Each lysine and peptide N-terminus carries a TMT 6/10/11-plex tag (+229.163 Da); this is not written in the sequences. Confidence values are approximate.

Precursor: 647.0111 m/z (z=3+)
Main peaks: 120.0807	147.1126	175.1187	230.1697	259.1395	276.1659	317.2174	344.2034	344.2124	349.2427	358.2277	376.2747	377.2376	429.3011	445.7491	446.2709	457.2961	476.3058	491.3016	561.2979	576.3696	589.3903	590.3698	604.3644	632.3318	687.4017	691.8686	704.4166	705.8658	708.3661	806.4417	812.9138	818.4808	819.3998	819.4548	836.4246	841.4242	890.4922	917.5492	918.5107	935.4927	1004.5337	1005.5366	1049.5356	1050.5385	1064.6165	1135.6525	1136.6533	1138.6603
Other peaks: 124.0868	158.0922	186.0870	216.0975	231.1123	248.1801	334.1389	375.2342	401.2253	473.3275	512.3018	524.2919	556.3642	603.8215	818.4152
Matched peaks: 175.1187 is y1 +R | 276.1659 is y2 +T | 375.2342 is y3 +V | 446.2709 is y4 +A | 561.2979 is y5 +D | 708.3661 is y6 +F | 836.4246 is y7 +Q | 935.4927 is y8 +V | 1049.5356 is y9 +N | 344.2124 is b2 +GG | 457.2961 is b3 +I | 604.3644 is b4 +F | 819.4548 is b6 +TN | 890.4922 is b7 +A | 1004.5337 is b8 +N | 158.0922 is y1-NH3 | 259.1395 is y2-NH3 | 818.4152 is y7-H2O | 819.3998 is y7-NH3 | 687.4017 is b5-H2O | 429.3011 is a3 | 576.3696 is a4 | 186.0870 is int. NA | 216.0975 is int. TN | 334.1389 is int. FDA | 120.0807 is immonium F | 230.1697 is intact tag | 1005.5366 is b8 13C | 1050.5385 is y9 13C
Likeliest peptide: GGIFTNANVQFDAVTR
Posterior probability: 0.99
Mods: only the fixed ones
Elemental formula: C83[13C]4H136N23[15N]O26
Theoretical neutral mass: 1938.0162 Da
Share of listed intensity explained: 58%
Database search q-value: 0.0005
Source protein: Small ribosomal subunit protein uS2m (mRpS2, Q8MSS7)
Residues: 152-167
Organism: Drosophila melanogaster
Stretches of unproven order: G1-G2, T5-N6

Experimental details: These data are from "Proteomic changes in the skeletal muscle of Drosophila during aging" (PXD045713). Source organism: Drosophila melanogaster. Experimental condition: run type: fraction series; strain: w1118; material: thorax (skeletal muscle), male; mixed conditions: age 1 week and 8 weeks; fraction: 1. Peptides were generated by digestion with trypsin. The mass spectrometer used was Orbitrap Fusion, with HCD as the fragmentation method.